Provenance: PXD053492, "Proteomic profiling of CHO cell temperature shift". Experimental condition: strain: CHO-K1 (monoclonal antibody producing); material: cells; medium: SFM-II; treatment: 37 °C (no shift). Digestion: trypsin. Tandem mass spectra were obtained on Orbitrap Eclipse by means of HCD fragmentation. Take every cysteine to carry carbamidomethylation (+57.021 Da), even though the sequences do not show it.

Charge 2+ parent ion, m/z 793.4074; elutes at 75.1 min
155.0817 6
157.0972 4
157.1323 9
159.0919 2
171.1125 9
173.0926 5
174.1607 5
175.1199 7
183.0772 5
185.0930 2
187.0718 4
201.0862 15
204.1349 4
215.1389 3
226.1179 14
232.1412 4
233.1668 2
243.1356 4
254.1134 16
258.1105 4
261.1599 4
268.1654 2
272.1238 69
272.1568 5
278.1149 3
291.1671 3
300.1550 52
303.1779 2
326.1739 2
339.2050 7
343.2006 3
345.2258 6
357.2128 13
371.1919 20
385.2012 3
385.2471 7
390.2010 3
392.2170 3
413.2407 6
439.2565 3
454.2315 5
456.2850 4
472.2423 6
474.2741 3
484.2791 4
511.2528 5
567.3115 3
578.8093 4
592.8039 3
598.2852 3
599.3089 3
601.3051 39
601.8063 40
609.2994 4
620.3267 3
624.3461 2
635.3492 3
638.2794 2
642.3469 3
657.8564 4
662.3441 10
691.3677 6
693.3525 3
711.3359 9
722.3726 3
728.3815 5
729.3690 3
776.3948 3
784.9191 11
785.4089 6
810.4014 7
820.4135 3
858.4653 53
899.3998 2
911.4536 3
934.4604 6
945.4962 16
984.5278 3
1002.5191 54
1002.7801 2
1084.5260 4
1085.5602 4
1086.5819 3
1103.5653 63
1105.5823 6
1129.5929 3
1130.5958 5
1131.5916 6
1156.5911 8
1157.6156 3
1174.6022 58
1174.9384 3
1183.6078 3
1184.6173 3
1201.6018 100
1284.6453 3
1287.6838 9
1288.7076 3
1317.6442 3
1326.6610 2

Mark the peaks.
204.1349: y2 +GK
291.1671: y3 +S
392.2170: y4 +T
620.3267: y6 +EV
691.3677: y7 +A
820.4135: y8 +E
934.4604: y9 +N
1201.6018: y12 +PGL
601.3051: y12++
657.8564: y13++ +I
201.0862: b2 +EA
272.1238: b3 +A
385.2012: b4 +I
1183.6078: y12-H2O
592.8039: y12-NH3++
183.0772: b2-H2O
254.1134: b3-H2O
173.0926: a2
357.2128: a4
268.1654: int(IPG)
300.1550: int(AEV)
339.2050: int(AIPG)
511.2528: int(PGLNE)
601.8063: y12++ iso1
1184.6173: y12-H2O iso1

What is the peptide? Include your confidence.
EAAIPGLNEAEVTSGK
Confidence: confident